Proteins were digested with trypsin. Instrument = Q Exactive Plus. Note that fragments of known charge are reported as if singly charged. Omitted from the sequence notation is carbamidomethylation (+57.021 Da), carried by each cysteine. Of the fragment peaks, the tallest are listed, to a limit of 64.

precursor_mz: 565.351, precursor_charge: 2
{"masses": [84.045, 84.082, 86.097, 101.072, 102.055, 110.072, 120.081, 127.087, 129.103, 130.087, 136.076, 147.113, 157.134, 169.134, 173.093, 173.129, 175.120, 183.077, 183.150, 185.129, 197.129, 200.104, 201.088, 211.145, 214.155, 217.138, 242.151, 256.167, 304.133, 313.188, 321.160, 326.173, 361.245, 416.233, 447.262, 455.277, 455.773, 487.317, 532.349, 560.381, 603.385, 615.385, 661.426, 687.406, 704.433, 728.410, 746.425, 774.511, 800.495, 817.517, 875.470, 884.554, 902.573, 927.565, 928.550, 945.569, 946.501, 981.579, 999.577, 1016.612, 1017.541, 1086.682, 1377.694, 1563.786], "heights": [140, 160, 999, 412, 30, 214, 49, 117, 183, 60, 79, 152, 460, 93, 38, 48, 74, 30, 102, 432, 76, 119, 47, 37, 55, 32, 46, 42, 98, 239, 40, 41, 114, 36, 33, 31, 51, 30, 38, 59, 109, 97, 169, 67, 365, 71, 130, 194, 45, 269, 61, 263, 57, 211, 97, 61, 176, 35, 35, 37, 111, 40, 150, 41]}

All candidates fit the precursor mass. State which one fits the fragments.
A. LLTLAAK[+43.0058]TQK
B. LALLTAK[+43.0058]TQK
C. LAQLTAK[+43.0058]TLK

Answer: C
b and y ions that find a matching peak: 2 for A, 4 for B and 10 for C.

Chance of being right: 0.90
Labelled peaks: Q-NH3 immonium at 84.045 | K-NH3 immonium at 84.082 | L/I immonium at 86.097 | Q immonium at 101.072 | y1-H2O at 129.103 | y1-NH3 at 130.087 | y1 at 147.113 | a2 at 157.134 | internal TA at 173.093 | b2 at 185.129 | internal AQ at 200.104 | internal QL-CO at 214.155 | internal QL at 242.151 | b3 at 313.188 | y3 at 361.245 | y4 at 532.349 | y5 at 603.385 | y6-NH3 at 687.406 | y6 at 704.433 | y7-NH3 at 800.495 | y7 at 817.517 | y8-H2O at 927.565 | y8-NH3 at 928.550 | y8 at 945.569 | y9-NH3 at 999.577 | y9 at 1016.612